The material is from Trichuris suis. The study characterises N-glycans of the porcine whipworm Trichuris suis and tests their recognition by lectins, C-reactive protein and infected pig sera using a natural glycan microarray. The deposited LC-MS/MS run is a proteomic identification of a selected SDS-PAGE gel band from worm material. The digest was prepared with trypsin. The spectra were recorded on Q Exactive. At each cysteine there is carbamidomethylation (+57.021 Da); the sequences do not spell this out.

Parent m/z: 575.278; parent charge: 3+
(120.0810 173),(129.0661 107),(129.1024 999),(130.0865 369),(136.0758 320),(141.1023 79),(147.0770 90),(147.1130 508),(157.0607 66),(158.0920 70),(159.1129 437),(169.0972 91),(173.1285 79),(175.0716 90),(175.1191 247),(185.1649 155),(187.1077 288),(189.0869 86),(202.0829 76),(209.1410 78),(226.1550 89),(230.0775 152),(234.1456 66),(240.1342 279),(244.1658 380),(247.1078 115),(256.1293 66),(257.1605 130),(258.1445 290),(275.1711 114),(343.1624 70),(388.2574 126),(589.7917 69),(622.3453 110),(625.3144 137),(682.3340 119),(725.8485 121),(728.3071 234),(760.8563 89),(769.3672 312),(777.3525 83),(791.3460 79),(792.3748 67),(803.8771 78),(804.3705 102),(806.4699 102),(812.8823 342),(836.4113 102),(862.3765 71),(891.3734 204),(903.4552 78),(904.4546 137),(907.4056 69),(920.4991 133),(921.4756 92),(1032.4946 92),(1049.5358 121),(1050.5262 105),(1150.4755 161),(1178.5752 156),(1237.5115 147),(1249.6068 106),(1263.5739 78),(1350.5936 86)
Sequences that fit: {"VSSSNAEEFRNDLQK": "near certain, 99%"}
Theoretical neutral mass: 1722.8173 Da | Matched intensity: 59% | Backbone bonds with an ion: 11 of 14 | Observed mass: 1722.812 Da
Peaks accounted for: 120.0810 [F immonium], 129.1024 [y1-H2O], 130.0865 [y1-NH3], 147.0770 [internal SS-CO], 147.1130 [y1], 157.0607 [internal SS-H2O], 159.1129 [a2], 169.0972 [b2-H2O], 175.0716 [internal SS], 187.1077 [b2], 202.0829 [internal SN], 230.0775 [internal ND], 256.1293 [b3-H2O], 257.1605 [y2-H2O], 258.1445 [y2-NH3], 275.1711 [y2], 343.1624 [b4-H2O], 388.2574 [y3], 589.7917 [y9 2+], 625.3144 [y10 2+], 682.3340 [y11 2+], 725.8485 [y12 2+], 760.8563 [y13-NH3 2+], 769.3672 [y13 2+], 803.8771 [y14-H2O 2+], 804.3705 [y14-NH3 2+], 812.8823 [y14 2+], 920.4991 [y7], 1049.5358 [y8], 1178.5752 [y9], 1249.6068 [y10]